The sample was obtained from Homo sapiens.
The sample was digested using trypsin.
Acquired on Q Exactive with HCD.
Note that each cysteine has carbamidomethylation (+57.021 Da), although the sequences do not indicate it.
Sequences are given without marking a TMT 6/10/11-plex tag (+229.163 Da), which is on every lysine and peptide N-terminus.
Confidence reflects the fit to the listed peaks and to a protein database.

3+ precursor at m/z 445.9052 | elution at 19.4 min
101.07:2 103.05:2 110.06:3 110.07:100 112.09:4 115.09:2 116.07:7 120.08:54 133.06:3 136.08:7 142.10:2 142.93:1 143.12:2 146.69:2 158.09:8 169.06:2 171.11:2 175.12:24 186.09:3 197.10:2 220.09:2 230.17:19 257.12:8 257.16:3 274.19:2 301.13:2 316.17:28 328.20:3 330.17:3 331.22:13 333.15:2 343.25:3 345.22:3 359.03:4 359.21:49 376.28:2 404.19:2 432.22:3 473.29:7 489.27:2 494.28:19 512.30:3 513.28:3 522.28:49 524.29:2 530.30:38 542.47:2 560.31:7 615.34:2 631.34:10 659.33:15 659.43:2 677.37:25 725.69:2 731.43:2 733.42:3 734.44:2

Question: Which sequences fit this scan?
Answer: EYHFGQAVR
Match confidence: high

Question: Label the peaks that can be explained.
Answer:
101.07: imm(Q)
110.07: imm(H)
112.09: imm(R-NH3)
120.08: imm(F)
136.08: imm(Y)
143.12: internal AV-CO
158.09: y1-NH3
171.11: internal AV
175.12: y1
186.09: internal GQ
230.17: cleaved tag
257.12: internal GQA
257.16: y2-NH3
274.19: y2
301.13: internal YH
328.20: y3-NH3
330.17: b3²⁺
331.22: a1
333.15: internal FGQ
345.22: y3
359.21: b1
404.19: internal FGQA
432.22: b5²⁺
473.29: y4
494.28: a2
513.28: y5-NH3
522.28: b2
530.30: y5
631.34: a3
659.33: b3
677.37: y6

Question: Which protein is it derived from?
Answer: Complement factor H (CFH, P08603), residues 167 to 175.